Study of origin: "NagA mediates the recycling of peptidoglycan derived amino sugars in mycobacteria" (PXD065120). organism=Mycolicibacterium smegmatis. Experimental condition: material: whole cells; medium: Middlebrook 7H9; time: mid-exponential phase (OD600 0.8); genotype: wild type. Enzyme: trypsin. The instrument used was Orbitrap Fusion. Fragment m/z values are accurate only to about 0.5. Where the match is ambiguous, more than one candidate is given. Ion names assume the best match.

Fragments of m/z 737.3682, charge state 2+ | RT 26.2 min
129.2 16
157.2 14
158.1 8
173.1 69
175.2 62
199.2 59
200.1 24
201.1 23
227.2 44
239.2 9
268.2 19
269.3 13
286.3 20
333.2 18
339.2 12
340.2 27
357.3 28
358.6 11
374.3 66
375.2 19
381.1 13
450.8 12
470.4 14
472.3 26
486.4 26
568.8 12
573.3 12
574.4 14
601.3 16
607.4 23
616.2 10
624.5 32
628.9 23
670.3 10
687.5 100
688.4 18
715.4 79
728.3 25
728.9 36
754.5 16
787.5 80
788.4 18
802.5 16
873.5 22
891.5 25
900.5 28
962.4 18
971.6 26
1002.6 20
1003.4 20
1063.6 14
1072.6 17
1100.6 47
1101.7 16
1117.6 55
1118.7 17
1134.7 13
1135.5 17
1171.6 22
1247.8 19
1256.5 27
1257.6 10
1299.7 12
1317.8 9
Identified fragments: 175.2 = y1 +R; 374.3 = y3 +AQ; 574.4 = y5 +AE; 687.5 = y6 +L; 802.5 = y7 +D; 873.5 = y8 +A; 1002.6 = y9 +E; 1117.6 = y10 +D; 357.3 = b3 +TVR; 472.3 = b4 +D; 601.3 = b5 +E; 787.5 = b7 +AD; 900.5 = b8 +L; 971.6 = b9 +A; 1100.6 = b10 +E; 1171.6 = b11 +A; 1299.7 = b12 +Q; 157.2 = y1-H2O; 286.3 = y2-NH3; 339.2 = b3-H2O; 340.2 = b3-NH3; 173.1 = a2; 573.3 = a5; 1072.6 = a10; 486.4 = y4-NH3 or b9++; 728.3 = prec-H2O++; 375.2 = y3 iso1; 688.4 = y6 iso1; 788.4 = b7 iso1; 1101.7 = b10 iso1; 1118.7 = y10 iso1
Interpretation: TVRDEADLAEAQR
How sure: secure, 99%
Modified residues: none | Elemental formula: C59H100N20O24 | Mass error: -0.1 ppm | Share of listed intensity explained: 58% | Bond coverage: 10 of 12 | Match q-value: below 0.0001 | From protein: Pyridoxamine 5'-phosphate oxidase-related, FMN-binding protein (MSMEI_5105, I7GF07) | Position in protein: 97-109 | Organism: Mycolicibacterium smegmatis | Order taken from the database: T1-R3